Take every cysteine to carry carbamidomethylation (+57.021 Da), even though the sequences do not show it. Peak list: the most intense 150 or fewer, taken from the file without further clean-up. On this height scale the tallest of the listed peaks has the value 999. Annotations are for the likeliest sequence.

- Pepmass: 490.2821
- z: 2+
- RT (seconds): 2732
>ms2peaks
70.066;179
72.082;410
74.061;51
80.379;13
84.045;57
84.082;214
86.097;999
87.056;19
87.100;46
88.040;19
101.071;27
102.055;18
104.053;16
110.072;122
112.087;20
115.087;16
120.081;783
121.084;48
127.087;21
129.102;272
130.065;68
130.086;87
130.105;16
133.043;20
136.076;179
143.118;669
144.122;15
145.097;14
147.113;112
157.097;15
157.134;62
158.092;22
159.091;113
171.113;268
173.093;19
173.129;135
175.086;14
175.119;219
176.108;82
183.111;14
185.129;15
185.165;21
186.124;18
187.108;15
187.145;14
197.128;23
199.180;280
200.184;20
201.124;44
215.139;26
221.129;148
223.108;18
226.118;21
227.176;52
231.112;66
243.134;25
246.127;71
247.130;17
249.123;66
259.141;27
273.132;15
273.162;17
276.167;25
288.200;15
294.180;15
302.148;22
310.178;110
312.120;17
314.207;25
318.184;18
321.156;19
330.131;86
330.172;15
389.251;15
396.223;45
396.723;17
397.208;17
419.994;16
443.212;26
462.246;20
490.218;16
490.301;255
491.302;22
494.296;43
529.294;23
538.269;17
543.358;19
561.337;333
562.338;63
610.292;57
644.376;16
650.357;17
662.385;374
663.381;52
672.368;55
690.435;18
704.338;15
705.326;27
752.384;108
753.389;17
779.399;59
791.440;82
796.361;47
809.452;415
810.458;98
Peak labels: y1 (175.119) | y2 (276.167) | y3 (389.251) | y5 (561.337) | y6 (662.385) | y7 (809.452) | b2 (171.113) | b3 (318.184) | y1-NH3 (158.092) | y2-NH3 (259.141) | y6-H2O (644.376) | y7-H2O (791.440) | y7-H2O^2+ (396.223) | a2 (143.118) | int. TA-CO (145.097) | int. TA (173.093) | int. TI-CO (187.145) | int. TI-H2O (197.128) | int. TI (215.139) | int. FT-CO (221.129) | int. FT-H2O (231.112) | int. FT (249.123) | V immonium (72.082) | T immonium (74.061) | L/I immonium (86.097) | R-NH3 immonium (112.087) | F immonium (120.081) | L/I immonium isotope (87.100) | F immonium isotope (121.084) | a2 isotope (144.122) | y7-H2O^2+ isotope (396.723) | y5 isotope (562.338) | y7 isotope (810.458)
Candidate: AVFTATITR
Confidence in the match: confident, 99%
Calculated monoisotopic mass: 978.5498 Da; Error: -0.2 ppm; Bond coverage: 6 of 8; Source protein: Aminopeptidase (DPMN_193970, A0A9D3Y1E4); Location: 272-280; Taxon: Dreissena polymorpha

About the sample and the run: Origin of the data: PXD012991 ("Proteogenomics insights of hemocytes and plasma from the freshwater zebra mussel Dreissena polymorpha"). The sample was obtained from Dreissena polymorpha. The sample was digested using trypsin. Source instrument: Q Exactive.